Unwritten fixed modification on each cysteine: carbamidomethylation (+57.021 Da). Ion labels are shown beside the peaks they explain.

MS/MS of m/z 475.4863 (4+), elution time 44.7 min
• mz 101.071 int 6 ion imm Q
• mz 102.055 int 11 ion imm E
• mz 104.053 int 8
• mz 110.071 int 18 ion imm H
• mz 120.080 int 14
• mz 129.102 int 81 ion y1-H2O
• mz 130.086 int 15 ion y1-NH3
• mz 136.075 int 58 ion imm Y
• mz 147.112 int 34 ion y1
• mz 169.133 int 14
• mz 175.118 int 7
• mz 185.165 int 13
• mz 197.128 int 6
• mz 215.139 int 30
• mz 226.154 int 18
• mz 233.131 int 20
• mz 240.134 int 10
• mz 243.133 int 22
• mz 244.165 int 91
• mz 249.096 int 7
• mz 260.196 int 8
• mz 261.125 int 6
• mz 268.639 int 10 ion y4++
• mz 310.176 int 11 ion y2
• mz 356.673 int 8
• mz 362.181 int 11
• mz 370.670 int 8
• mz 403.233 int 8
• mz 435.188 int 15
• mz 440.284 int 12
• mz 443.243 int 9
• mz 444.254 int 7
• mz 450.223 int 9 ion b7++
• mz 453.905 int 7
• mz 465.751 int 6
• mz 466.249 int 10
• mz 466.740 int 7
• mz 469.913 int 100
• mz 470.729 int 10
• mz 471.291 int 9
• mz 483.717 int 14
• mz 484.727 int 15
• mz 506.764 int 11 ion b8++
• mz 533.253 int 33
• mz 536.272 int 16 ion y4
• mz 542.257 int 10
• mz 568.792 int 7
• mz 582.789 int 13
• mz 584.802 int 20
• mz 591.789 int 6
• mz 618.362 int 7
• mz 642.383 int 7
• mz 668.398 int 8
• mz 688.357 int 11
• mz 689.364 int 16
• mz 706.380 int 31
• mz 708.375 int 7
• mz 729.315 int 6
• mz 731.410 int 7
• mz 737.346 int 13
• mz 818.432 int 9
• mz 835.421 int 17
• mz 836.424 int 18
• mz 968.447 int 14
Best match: YKQHVNELYSTPEYK (fairly high)
Modifications: none; Molecular formula: C87H127N21O27; Error: -2.6 ppm; Intensity explained: 26%; Backbone bonds with an ion: 5 of 14

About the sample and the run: Protease used: trypsin. Tandem mass spectra were obtained on Orbitrap Exploris 480 by means of HCD fragmentation.